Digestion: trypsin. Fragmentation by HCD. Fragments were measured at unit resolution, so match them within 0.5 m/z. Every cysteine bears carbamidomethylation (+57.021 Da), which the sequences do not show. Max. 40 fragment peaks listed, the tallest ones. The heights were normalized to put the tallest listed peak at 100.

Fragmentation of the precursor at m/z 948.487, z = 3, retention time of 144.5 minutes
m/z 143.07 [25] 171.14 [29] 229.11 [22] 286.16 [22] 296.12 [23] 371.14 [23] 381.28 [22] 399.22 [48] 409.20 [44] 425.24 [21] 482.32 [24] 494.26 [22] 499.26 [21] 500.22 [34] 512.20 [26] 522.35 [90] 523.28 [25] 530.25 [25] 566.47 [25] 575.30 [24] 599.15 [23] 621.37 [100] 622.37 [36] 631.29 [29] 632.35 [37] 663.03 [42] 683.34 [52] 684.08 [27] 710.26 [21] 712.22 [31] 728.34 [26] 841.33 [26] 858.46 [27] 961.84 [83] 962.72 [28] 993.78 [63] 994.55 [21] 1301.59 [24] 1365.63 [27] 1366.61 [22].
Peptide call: GIIDLTNMPPTILVPHPGGTSTPPM(+15.99)DR
Probability: 0.90
Alternatives: none found
Molecular formula: C124H203N33O39S2
Backbone bonds with an ion: 7 of 26
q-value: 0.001
Observed mass: 2842.439 Da
Order not fixed by the main ion series: G1-I2, I3-D4, T6-M8, P9-V14, P15-H16, P17-T22, P23-R27
What each peak is: 631.29 -> y5, 566.47 -> y11++, 1365.63 -> y13, 683.34 -> y13++, 993.78 -> y19++, 663.03 -> y19+++, 171.14 -> b2, 399.22 -> b4, 512.20 -> b5, 858.46 -> b8, 381.28 -> b4-H2O, 494.26 -> b5-H2O, 841.33 -> b8-NH3, 371.14 -> a4, 143.07 -> a2 or b3++, 1366.61 -> y13 13C